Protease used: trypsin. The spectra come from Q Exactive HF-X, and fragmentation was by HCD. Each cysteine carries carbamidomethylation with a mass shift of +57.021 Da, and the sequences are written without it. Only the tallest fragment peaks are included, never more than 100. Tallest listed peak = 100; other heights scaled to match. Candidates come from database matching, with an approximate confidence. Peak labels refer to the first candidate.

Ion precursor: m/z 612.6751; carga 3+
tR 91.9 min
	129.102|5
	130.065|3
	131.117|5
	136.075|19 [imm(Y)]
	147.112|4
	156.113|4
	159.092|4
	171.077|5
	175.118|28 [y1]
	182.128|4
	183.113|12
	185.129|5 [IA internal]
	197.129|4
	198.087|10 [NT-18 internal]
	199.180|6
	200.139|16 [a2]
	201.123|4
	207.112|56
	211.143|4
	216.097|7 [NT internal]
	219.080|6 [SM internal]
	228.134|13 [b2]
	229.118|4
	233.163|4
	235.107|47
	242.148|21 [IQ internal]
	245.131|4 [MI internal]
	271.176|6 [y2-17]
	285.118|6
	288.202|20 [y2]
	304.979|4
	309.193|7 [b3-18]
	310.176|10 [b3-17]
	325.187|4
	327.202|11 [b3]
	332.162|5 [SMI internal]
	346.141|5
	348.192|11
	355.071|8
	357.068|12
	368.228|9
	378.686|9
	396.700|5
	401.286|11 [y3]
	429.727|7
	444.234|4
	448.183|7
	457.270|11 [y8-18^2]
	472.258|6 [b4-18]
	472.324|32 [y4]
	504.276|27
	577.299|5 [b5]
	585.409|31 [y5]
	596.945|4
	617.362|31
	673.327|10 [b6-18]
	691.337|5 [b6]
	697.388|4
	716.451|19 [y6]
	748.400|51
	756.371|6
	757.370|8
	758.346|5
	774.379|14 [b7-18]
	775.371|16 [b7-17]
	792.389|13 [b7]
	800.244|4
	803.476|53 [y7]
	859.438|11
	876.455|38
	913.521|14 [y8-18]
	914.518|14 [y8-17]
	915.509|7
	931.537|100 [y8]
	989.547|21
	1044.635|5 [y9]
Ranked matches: {"QVVYSNTIQSMIAIIR": "secure"}
Modified residues: none
Molecular formula: C81H138N22O24S
Mass error: +3.2 ppm
Share of listed intensity explained: 53%
Bond coverage: 13 of 15
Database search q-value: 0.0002
Neutral mass: 1835.003 Da
Order taken from the database: Q1-V2, Y4-S5